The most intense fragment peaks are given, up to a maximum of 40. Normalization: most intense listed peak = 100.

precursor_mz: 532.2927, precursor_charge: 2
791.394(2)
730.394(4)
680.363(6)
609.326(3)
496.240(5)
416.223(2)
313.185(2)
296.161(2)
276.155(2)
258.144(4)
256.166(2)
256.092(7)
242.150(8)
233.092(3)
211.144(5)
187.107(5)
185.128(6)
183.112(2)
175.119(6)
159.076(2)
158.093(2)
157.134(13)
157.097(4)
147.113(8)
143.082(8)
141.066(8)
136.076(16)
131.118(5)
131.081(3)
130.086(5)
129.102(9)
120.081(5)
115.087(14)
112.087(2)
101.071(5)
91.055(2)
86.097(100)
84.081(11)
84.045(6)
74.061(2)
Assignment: AAIQALGYEK 0.99
Modifications: none
Chemical formula: C48H78N12O15
Theoretical neutral mass: 1062.5710 Da
Mass error: -0.1 ppm
Backbone bonds with an ion: 7 of 9
Source protein: Arginine--tRNA ligase (argS, A0A0B6AMU3)
Residues: 352-361
Peak identities:
y1: 147.11
y2: 276.16
y4: 496.24
y5: 609.33
y6: 680.36
b2: 143.08
b3: 256.17
y1-H2O: 129.10
y1-NH3: 130.09
y2-H2O: 258.14
y5-H2O 2+: 296.16
y7-NH3: 791.39
a2: 115.09
int(AI-CO): 157.13
int(AI): 185.13
int(IQ): 242.15
int(AIQ): 313.19
imm. E-H2O: 84.05
imm. K-NH3: 84.08
imm. L/I: 86.10
imm. Q: 101.07
imm. Y: 136.08

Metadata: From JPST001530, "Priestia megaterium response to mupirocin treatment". Source organism: Priestia megaterium NBRC 15308 = ATCC 14581. Sample details: strain: NBRC 15308 (ATCC 14581). Digestion was done with trypsin. These spectra were measured on Q Exactive.